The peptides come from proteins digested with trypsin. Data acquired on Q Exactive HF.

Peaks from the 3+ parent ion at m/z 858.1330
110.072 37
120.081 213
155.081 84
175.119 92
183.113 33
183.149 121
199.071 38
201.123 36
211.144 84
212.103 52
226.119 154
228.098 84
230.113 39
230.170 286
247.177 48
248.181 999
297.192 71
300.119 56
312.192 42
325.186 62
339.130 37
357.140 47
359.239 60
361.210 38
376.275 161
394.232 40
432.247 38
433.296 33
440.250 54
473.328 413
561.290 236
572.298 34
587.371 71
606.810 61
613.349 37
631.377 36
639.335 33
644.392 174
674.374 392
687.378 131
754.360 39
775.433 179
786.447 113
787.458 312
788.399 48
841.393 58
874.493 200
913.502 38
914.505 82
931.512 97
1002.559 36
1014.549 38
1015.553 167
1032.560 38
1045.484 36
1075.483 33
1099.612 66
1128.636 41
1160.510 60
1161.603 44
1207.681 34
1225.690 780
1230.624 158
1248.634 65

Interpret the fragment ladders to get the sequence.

The uncharged mass of the precursor at m/z 858.1330 (3+) is 2571.377 Da.

y ions read from the C-terminal end; the starting point is water plus a proton (19.018):
y1 175.119: +156.101 = R
y3 359.239: +184.120 = a gap that could be A + L/I
y? 687.378: +328.139 = a gap that this step does not resolve
y? 786.447: +99.069 = V
y? 914.505: +128.058 = Q
y? 1015.553: +101.048 = T
y? 1128.636: +113.083 = L/I
y? 1225.690: +97.054 = P
Gap between the last y ion and the whole peptide (MH+): 1346.69 = a gap that this step does not resolve

b series, read from the N-terminus, starting from a proton (1.007):
b1 361.210: +360.203 = M with the terminal +229.16
b2 432.247: +71.037 = A
b3 561.290: +129.043 = E
b4 674.374: +113.084 = L/I
b5 787.458: +113.084 = L/I
b6 874.493: +87.035 = S
b7 931.512: +57.019 = G
b8 1032.560: +101.048 = T
b9 1161.603: +129.043 = E
b10 1248.634: +87.031 = S

Given the precursor mass, the b ion at 1248.634 and the y ion at 1225.690 break bonds that are 99.07 apart: V

Together the steps give [+229.1629]-MAELLSGTESVPLTQV<gap 328.139><gap 184.120>R, with each open stretch written as its mass. I and L are not distinguished.

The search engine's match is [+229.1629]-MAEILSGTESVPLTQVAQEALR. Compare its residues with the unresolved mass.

Gap 328.139 -> AQE (328.138)
Gap 184.120 -> AL (184.121)
Whole peptide: calculated 2571.378 Da, measured 2571.377.

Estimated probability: 99%
Annotation:
175.119  y1
183.113  int. LS-H2O
183.149  int. PL-CO
201.123  int. LS
211.144  int. PL
212.103  int. TQ-H2O
230.113  int. TQ
230.170  whole tag
312.192  int. PLT
359.239  y3
361.210  b1
432.247  b2
440.250  int. PLTQ
561.290  b3
613.349  y11 2+
674.374  b4
687.378  y6
786.447  y7
787.458  b5
874.493  b6
913.502  b7-H2O
914.505  y8
931.512  b7
1014.549  b8-H2O
1015.553  y9
1032.560  b8
1128.636  y10
1161.603  b9
1207.681  y11-H2O
1225.690  y11
1230.624  b10-H2O
1248.634  b10